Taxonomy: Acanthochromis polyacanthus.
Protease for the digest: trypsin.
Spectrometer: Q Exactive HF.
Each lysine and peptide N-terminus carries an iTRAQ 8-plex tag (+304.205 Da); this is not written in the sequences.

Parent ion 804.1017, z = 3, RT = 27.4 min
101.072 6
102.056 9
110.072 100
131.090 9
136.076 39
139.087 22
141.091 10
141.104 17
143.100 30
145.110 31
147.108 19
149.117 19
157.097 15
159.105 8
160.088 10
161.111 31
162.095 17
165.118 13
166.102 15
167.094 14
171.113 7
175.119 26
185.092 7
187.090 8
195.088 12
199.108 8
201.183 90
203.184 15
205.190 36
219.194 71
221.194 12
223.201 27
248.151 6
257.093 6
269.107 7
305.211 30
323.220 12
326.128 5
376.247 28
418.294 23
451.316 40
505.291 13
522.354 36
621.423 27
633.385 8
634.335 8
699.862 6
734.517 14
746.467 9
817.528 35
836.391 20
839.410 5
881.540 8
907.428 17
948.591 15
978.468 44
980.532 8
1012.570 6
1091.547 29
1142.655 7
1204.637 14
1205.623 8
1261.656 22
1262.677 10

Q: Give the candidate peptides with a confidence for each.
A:
1. AEESDAALLGHMM[+15.9949]IVAK 95%

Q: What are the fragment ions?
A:
* 102.056 = imm. E
* 110.072 = imm. H
* 305.211 = tag ion
* 326.128 = GHM internal
* 376.247 = b1
* 451.316 = y1
* 505.291 = b2
* 522.354 = y2
* 621.423 = y3
* 634.335 = b3
* 699.862 = b11(2+)
* 836.391 = b5
* 881.540 = y5
* 907.428 = b6
* 978.468 = b7
* 1012.570 = y6
* 1091.547 = b8
* 1142.655 = y8-CH4SO
* 1204.637 = b9
* 1261.656 = b10

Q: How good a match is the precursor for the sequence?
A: The m/z should be 804.1025 in theory, so the error is -1.0 ppm.

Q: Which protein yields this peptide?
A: Histidine triad nucleotide binding protein 1 (A0A3Q1FDM3), residues 89 to 105.